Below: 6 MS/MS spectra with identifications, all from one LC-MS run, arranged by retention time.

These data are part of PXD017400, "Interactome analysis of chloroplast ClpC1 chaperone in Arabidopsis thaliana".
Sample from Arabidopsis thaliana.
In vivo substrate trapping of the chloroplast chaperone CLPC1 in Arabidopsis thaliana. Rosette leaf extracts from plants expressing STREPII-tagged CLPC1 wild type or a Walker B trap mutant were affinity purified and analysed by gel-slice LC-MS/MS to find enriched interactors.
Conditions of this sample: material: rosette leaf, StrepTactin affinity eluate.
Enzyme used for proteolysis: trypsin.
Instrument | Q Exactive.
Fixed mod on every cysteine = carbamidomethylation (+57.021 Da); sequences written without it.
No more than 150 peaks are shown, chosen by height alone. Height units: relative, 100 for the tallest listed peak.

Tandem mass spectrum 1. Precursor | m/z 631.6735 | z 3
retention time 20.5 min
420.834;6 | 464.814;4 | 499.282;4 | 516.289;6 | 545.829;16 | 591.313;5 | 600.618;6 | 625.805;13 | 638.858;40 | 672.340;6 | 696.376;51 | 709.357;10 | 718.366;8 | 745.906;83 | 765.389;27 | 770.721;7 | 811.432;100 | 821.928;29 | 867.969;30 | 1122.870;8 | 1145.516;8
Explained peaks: 545.829 [y8 2+] | 638.858 [y10 2+ +AD] | 696.376 [y11 2+ +D] | 745.906 [y12 2+ +V] | 811.432 [y13 2+ +M] | 867.969 [y14 2+ +L]
Proposed peptide: SALMVDADQVEKFRKR
ID confidence: 90%

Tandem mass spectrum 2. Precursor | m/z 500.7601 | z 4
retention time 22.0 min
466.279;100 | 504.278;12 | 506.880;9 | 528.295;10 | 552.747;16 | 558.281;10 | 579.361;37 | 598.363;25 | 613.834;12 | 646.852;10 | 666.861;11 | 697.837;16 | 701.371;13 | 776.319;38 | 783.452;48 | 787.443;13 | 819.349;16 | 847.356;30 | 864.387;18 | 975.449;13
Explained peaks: 466.279 [y3 +KYR] | 579.361 [y4 +I] | 783.452 [y6 +GF] | 776.319 [b6] | 847.356 [b7 +A] | 975.449 [b8 +K] | 552.747 [b9 2+ +E]
Proposed peptide: [-17.0265]-QCFRSNAKEIGFIKYR
ID confidence: 90%

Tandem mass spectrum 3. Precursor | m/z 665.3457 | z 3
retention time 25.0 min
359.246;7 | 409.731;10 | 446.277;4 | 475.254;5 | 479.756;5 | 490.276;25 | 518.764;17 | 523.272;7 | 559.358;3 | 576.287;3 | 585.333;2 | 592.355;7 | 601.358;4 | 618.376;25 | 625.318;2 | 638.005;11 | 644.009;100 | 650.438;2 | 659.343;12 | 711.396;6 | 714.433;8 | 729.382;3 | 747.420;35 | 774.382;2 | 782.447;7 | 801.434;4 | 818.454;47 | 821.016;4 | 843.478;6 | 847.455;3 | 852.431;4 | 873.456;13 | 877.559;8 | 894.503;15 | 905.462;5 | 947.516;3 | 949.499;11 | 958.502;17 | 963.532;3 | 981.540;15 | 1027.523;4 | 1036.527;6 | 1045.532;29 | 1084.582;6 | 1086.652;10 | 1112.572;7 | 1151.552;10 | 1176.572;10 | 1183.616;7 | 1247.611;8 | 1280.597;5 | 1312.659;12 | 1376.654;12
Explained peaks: 359.246 [y3 +LAR] | 490.276 [y4 +M] | 618.376 [y5 +K] | 747.420 [y6 +E] | 818.454 [y7 +A] | 409.731 [y7 2+] | 949.499 [y8 +M] | 475.254 [y8 2+] | 1036.527 [y9 +S] | 518.764 [y9 2+] | 1151.552 [y10 +D] | 576.287 [y10 2+] | 1280.597 [y11 +E] | 905.462 [y15 2+] | 601.358 [b5] | 714.433 [b6 +L] | 843.478 [b7 +E] | 958.502 [b8 +D] | 479.756 [b8 2+] | 1045.532 [b9 +S] | 523.272 [b9 2+] | 1176.572 [b10 +M] | 1247.611 [b11 +A] | 1376.654 [b12 +E] | 801.434 [y7-NH3] | 873.456 [y15-CH4SO 2+] | 650.438 [b6-CH4SO] | 894.503 [b8-CH4SO] | 981.540 [b9-CH4SO] | 1027.523 [b9-H2O] | 1112.572 [b10-CH4SO] | 1183.616 [b11-CH4SO] | 1312.659 [b12-CH4SO] | 644.009 [precursor-CH4SO 3+] | 659.343 [precursor-H2O 3+]
Proposed peptide: AIM[+15.9949]RLLEDSMAEKMLAR
ID confidence: 99%

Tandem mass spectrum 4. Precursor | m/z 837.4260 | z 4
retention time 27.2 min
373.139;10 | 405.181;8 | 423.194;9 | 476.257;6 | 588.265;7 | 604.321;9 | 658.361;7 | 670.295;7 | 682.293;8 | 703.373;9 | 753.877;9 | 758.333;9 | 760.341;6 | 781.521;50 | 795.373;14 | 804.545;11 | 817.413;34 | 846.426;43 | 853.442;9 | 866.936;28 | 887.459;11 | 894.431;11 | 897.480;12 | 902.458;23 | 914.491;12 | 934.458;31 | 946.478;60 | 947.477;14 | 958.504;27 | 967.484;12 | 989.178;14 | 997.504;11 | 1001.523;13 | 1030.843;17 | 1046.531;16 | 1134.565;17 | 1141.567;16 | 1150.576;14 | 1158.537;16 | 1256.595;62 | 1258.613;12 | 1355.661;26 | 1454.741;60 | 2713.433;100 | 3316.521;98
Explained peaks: 934.458 [y9] | 423.194 [b4] | 682.293 [b6 +MQ] | 795.373 [b7 +L] | 1141.567 [b10 +AKF] | 1256.595 [b11 +D] | 1355.661 [b12 +V] | 1454.741 [b13 +V] | 1150.576 [b20 2+] | 405.181 [b4-H2O] | 373.139 [internal DQE] | 604.321 [internal PQHIQ]
Proposed peptide: ASYTMQLAKFDVVPQHIQNQLSSKDQEVAA
ID confidence: 90%

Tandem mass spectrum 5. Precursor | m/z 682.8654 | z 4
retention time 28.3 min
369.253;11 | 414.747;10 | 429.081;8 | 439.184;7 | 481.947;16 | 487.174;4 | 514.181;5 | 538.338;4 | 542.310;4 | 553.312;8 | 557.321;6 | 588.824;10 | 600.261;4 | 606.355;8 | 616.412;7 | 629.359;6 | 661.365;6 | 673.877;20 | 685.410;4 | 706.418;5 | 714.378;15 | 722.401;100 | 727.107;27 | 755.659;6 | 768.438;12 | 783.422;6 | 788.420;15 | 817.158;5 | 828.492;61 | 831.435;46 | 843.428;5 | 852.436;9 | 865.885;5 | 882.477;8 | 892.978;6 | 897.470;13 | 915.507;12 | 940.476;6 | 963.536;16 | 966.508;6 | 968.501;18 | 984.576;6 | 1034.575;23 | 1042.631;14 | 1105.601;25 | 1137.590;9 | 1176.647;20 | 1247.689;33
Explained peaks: 963.536 [y8] | 1034.575 [y9 +A] | 1105.601 [y10 +A] | 553.312 [y10 2+] | 1176.647 [y11 +A] | 588.824 [y11 2+] | 1247.689 [y12 +A] | 673.877 [y13 2+ +V] | 722.401 [y14 2+ +P] | 481.947 [y14 3+] | 831.435 [y16 2+ +SM] | 369.253 [b4] | 783.422 [b8] | 897.470 [b9 +N] | 968.501 [b10 +A] | 1137.590 [b12-NH3]
Proposed peptide: LALALGDENAVSMPVAAAANEAFKKAR
ID confidence: 90%

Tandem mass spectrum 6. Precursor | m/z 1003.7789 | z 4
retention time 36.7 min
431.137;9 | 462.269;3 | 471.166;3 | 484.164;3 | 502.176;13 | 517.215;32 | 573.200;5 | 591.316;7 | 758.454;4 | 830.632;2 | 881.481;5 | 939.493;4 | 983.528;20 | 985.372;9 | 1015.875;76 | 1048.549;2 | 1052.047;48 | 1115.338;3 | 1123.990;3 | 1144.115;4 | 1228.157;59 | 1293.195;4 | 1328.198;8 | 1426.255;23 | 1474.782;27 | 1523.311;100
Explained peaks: 758.454 [y13 2+] | 881.481 [y15 2+ +MD] | 1052.047 [y18 2+ +PED] | 1144.115 [y20 2+ +AI] | 1228.157 [y22 2+ +PA] | 1328.198 [y24 2+ +AE] | 1426.255 [y26 2+ +PV] | 1474.782 [y27 2+ +P] | 983.528 [y27 3+] | 1523.311 [y28 2+ +P] | 1015.875 [y28 3+] | 431.137 [b4] | 502.176 [b5 +A] | 484.164 [b5-H2O] | 462.269 [internal PPPVA] | 591.316 [internal PPPVAE]
Proposed peptide: [+42.0106]-SGDEAAPVVVPPPVAEPAAIPEDMDLMTALELTLRKAR
ID confidence: 90%